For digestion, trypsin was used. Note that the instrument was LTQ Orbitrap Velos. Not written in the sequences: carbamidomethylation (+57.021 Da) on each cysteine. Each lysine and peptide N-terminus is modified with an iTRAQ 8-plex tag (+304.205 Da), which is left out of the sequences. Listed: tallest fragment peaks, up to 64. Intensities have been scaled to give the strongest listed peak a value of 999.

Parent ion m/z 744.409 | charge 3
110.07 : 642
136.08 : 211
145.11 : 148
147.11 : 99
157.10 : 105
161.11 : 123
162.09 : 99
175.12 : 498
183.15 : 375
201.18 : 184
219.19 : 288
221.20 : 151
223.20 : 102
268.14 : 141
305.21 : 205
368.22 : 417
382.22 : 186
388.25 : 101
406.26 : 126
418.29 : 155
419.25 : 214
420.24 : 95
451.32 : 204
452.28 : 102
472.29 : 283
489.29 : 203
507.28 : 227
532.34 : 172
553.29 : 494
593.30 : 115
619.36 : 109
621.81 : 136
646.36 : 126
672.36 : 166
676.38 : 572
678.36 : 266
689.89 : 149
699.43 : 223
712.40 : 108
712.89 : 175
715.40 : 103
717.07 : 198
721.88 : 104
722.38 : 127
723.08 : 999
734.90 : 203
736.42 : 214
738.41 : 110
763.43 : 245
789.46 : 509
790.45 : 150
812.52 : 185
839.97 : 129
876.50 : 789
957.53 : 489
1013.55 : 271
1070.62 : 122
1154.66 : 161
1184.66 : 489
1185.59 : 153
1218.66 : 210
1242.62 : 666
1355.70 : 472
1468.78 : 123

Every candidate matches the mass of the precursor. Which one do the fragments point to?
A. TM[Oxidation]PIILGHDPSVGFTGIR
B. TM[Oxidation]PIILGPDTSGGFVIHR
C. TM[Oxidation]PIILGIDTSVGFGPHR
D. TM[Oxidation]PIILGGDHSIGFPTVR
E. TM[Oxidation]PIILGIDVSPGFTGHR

TM[Oxidation]PIILGGDHSIGFPTVR, listed as D. Matched b and y fragment ions: 13 for A, 13 for B, 13 for C, 22 for D and 13 for E.

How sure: very high, 99%
Assigned peaks:
- Imm-H, 110.07
- y1, 175.12
- cleaved tag, 305.21
- b1, 406.26
- y4, 472.29
- b2-CH4SO, 489.29
- y9++, 507.28
- b2, 553.29
- y11++, 593.30
- y5, 619.36
- y12++, 621.81
- y6, 676.38
- b10++, 678.36
- b4-CH4SO, 699.43
- b11-H2O++, 712.89
- b11++, 721.88
- b11++ isotope, 722.38
- precursor-CH4SO+++, 723.08
- y14++, 734.90
- precursor-H2O+++, 738.41
- b4, 763.43
- y7, 789.46
- b5-CH4SO, 812.52
- y16++, 839.97
- y8, 876.50
- y9, 1013.55
- y11, 1185.59
- b9, 1218.66
- y12, 1242.62
- b10, 1355.70
- y14, 1468.78